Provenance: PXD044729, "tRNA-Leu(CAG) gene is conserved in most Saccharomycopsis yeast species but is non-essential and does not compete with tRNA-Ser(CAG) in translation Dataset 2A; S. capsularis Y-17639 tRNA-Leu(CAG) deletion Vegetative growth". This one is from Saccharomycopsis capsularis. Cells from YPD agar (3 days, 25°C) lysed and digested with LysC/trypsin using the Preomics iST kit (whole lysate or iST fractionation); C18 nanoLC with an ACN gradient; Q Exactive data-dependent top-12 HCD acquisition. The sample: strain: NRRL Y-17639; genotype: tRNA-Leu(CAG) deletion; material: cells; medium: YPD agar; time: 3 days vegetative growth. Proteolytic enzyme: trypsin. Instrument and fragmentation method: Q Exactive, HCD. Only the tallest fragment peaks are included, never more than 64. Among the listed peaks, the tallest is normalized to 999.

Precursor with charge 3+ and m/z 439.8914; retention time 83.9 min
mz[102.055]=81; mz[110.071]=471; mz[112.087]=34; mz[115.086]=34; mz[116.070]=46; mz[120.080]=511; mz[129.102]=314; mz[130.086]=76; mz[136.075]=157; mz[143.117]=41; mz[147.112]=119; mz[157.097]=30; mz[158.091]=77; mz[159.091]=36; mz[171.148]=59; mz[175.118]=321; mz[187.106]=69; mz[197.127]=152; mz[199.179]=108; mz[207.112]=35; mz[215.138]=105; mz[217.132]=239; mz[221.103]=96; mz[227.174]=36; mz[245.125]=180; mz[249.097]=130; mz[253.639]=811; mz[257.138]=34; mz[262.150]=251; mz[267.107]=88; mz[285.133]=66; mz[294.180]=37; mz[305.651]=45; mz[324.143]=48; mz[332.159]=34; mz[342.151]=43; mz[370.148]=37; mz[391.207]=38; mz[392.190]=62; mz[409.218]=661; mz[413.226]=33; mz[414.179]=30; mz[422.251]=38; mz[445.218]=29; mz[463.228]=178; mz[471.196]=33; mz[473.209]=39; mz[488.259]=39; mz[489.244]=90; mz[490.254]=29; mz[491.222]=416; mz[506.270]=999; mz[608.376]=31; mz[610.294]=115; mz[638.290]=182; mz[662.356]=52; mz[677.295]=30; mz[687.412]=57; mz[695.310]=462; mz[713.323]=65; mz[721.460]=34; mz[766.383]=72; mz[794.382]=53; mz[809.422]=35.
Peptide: ELEHFGVPFSR
Match probability: 99%
Close rivals: -
Mods: none; Mass error: +0.8 ppm; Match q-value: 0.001; Source protein: Succinate dehydrogenase [ubiquinone] flavoprotein subunit, mitochondrial (DASC09_063460, A0AAV5QX09); Position in protein: 149-159
Labelled peaks:
mz[102.055]=81 a1; mz[110.071]=471 imm. H; mz[112.087]=34 imm. R-NH3; mz[115.086]=34 unassigned; mz[116.070]=46 unassigned; mz[120.080]=511 imm. F; mz[129.102]=314 GV-CO internal; mz[130.086]=76 unassigned; mz[136.075]=157 unassigned; mz[143.117]=41 unassigned; mz[147.112]=119 unassigned; mz[157.097]=30 GV internal; mz[158.091]=77 y1-NH3; mz[159.091]=36 unassigned; mz[171.148]=59 unassigned; mz[175.118]=321 y1; mz[187.106]=69 unassigned; mz[197.127]=152 VP internal; mz[199.179]=108 unassigned; mz[207.112]=35 unassigned; mz[215.138]=105 a2; mz[217.132]=239 unassigned; mz[221.103]=96 unassigned; mz[227.174]=36 unassigned; mz[245.125]=180 y2-NH3; mz[249.097]=130 EH-H2O internal; mz[253.639]=811 y4²⁺; mz[257.138]=34 HF-CO internal; mz[262.150]=251 y2; mz[267.107]=88 EH internal; mz[285.133]=66 HF internal; mz[294.180]=37 unassigned; mz[305.651]=45 unassigned; mz[324.143]=48 unassigned; mz[332.159]=34 PFS internal; mz[342.151]=43 unassigned; mz[370.148]=37 unassigned; mz[391.207]=38 y3-H2O; mz[392.190]=62 y3-NH3; mz[409.218]=661 y3; mz[413.226]=33 unassigned; mz[414.179]=30 EHF internal; mz[422.251]=38 unassigned; mz[445.218]=29 unassigned; mz[463.228]=178 unassigned; mz[471.196]=33 EHFG internal; mz[473.209]=39 unassigned; mz[488.259]=39 y4-H2O; mz[489.244]=90 y4-NH3; mz[490.254]=29 unassigned; mz[491.222]=416 b4-H2O; mz[506.270]=999 y4; mz[608.376]=31 unassigned; mz[610.294]=115 unassigned; mz[638.290]=182 b5-H2O; mz[662.356]=52 y6; mz[677.295]=30 unassigned; mz[687.412]=57 unassigned; mz[695.310]=462 b6-H2O; mz[713.323]=65 b6; mz[721.460]=34 unassigned; mz[766.383]=72 unassigned; mz[794.382]=53 b7-H2O; mz[809.422]=35 y7.